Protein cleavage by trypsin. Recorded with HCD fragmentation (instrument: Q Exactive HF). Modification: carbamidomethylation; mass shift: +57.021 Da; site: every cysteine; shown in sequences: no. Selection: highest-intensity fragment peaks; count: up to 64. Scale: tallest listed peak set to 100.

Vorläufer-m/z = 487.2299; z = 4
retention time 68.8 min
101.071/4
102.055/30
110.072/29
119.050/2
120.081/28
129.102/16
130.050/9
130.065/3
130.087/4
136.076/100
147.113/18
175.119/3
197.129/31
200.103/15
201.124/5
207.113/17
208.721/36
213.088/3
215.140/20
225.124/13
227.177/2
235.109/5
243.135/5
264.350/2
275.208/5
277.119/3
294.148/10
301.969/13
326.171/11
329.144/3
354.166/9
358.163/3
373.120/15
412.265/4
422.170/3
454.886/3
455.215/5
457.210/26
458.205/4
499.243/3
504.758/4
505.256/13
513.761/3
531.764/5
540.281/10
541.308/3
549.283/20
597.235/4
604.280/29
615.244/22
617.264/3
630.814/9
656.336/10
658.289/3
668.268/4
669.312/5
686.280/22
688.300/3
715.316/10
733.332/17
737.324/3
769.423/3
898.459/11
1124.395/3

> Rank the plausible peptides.
CPDLEAYAQEIDEHKK (confidence 0.99)

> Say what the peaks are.
y1+ 147.113 | y2+ 275.208 | y3+ 412.265 | y4+ 541.308 | y5+ 656.336 | y6+ 769.423 | y7+ 898.459 | y8++ 513.761 | y9++ 549.283 | y10++ 630.814 | b3+ 373.120 | b5+ 615.244 | b6+ 686.280 | y1-H2O+ 129.102 | y1-NH3+ 130.087 | y8-H2O++ 504.758 | y8-NH3++ 505.256 | y9-H2O++ 540.281 | b5-H2O+ 597.235 | b6-H2O+ 668.268 | a6+ 658.289 | internal-AQ 200.103 | internal-AY-CO 207.113 | internal-PD 213.088 | internal-LE-CO 215.140 | internal-LE-H2O 225.124 | internal-AY 235.109 | internal-LE 243.135 | internal-PDL 326.171 | internal-AQE 329.144 | internal-DLE 358.163 | internal-PDLE 455.215 | immonium Q 101.071 | immonium E 102.055 | immonium H 110.072 | immonium Y 136.076

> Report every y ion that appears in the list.
y1, y2, y3, y4, y5, y6, y7, y8, y9 and y10.

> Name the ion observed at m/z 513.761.
At m/z 513.761 the ion is y8++, which denotes the last 8 residues (QEIDEHKK), charge 2+.